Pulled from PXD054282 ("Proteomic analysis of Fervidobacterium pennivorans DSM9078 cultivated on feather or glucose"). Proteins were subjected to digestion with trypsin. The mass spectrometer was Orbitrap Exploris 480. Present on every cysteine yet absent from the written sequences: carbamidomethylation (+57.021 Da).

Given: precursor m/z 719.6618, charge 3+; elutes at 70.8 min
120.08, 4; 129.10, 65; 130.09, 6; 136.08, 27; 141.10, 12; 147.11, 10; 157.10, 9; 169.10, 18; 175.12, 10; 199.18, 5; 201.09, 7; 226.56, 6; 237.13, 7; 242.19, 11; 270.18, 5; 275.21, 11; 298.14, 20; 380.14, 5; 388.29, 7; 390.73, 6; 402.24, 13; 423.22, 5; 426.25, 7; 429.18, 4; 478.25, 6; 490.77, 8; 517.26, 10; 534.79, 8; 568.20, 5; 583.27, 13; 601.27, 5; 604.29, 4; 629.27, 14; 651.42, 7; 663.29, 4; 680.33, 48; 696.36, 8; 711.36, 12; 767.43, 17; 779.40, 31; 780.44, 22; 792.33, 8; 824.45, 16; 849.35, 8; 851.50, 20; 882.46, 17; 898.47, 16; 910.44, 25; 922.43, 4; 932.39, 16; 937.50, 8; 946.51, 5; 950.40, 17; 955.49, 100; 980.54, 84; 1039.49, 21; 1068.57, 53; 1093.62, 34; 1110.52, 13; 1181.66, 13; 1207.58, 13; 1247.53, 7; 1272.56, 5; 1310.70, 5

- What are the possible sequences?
  VHDNYYGTPAEMVYDNIR
Assignment confidence: 0.99

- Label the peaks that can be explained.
  - 680.33: y5
- 779.40: y6
- 136.08: immonium Y
- 910.44: y7
- 1039.49: y8
- 298.14: internal-PAE
- 950.40: b8
- 932.39: b8-H2O
- 629.27: b5
- 402.24: y3
- 1110.52: y9
- 1207.58: y10
- 175.12: y1
- 792.33: b6
- 849.35: b7
- 1247.53: b11
- 237.13: b2
- 601.27: a5
- 604.29: y10++
- 429.18: internal-PAEM

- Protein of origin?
  Guanylate kinase (gmk, H9UER8), residues 87 to 104.

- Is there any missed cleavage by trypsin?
  No missed sites.

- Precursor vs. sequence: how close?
  Since the calculated m/z is 719.6617, the error works out to +0.1 ppm.

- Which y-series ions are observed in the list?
  y1, y3, y5, y6, y7, y8, y9 and y10.